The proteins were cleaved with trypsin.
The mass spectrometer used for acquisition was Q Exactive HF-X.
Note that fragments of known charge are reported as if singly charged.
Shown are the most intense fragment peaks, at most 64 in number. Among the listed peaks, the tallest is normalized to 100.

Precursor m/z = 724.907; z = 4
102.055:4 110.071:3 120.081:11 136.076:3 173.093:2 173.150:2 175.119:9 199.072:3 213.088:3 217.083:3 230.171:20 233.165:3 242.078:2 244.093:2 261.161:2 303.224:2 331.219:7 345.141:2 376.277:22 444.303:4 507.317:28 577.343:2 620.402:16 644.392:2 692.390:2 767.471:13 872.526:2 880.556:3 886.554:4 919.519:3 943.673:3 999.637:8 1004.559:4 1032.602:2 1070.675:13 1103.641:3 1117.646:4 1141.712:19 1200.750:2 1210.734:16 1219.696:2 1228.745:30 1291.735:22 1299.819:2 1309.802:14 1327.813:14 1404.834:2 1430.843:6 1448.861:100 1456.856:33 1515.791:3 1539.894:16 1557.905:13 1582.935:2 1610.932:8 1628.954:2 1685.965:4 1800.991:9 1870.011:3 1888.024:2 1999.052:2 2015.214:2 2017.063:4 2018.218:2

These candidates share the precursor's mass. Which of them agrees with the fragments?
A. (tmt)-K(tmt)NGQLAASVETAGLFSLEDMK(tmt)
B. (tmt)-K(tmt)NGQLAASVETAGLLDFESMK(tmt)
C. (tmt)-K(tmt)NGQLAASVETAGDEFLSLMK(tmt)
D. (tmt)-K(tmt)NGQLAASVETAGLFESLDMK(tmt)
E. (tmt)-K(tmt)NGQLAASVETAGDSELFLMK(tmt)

Choice E ((tmt)-K(tmt)NGQLAASVETAGDSELFLMK(tmt)).

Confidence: near certain
What each peak is: 102.055 imm E, 120.081 imm F, 173.093 internal TA, 199.072 internal SE-H2O, 217.083 internal SE, 230.171 tag ion, 233.165 internal LF-CO, 244.093 internal AGD, 261.161 internal LF, 345.141 internal TAGD, 376.277 y(1), 507.317 y(2), 620.402 y(3), 767.471 y(4), 880.556 y(5), 886.554 b(4), 999.637 b(5), 1070.675 b(6), 1141.712 b(7), 1200.750 a(8), 1210.734 b(8)-H2O, 1228.745 b(8), 1299.819 a(9), 1309.802 b(9)-H2O, 1327.813 b(9), 1456.856 b(10), 1539.894 b(11)-H2O, 1557.905 b(11), 1610.932 b(12)-H2O, 1628.954 b(12), 1685.965 b(13), 1800.991 b(14), 1870.011 b(15)-H2O, 1888.024 b(15), 1999.052 b(16)-H2O, 2017.063 b(16)